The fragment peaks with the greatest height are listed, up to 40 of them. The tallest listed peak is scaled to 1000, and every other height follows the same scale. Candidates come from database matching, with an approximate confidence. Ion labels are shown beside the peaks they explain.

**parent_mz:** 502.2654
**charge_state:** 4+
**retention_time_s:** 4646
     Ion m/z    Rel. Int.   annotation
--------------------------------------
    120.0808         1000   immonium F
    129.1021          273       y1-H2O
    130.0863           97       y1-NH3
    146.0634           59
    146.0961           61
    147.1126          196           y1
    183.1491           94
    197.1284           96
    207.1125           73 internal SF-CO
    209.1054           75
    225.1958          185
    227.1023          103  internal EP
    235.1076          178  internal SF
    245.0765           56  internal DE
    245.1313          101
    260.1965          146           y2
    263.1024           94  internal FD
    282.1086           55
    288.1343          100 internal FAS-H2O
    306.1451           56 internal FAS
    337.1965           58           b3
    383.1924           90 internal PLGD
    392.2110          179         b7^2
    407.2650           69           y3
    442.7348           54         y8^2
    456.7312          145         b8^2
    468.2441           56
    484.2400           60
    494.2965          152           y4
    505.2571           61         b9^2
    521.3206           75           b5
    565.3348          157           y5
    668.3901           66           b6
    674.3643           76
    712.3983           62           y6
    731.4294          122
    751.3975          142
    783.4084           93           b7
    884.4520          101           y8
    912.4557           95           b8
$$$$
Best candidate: KAHALFDEPLGDFASFLK
Estimated probability: 0.99
Other possibilities: -
Mods: none | Calculated mass: 2005.0309 Da | Precursor mass error: +0.8 ppm | Share of listed intensity explained: 76% | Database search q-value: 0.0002 | Source protein: ATP-dependent helicase HrpA, putative (TDE_1654, Q73M56) | Location: 502-519 | Taxon: Treponema denticola | Observed mass: 2005.032 Da

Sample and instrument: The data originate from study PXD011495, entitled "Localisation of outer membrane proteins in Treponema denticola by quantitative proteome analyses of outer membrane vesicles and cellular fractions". Sample origin: Treponema denticola ATCC 35405. Label-free proteomics of Treponema denticola outer membrane vesicles and cellular fractions to localise outer membrane proteins and lipoproteins. Whole cell samples are compared with other fractions across replicates. Sample details: strain: ATCC 35405. The digestion used trypsin. Instrument for these spectra: Q Exactive.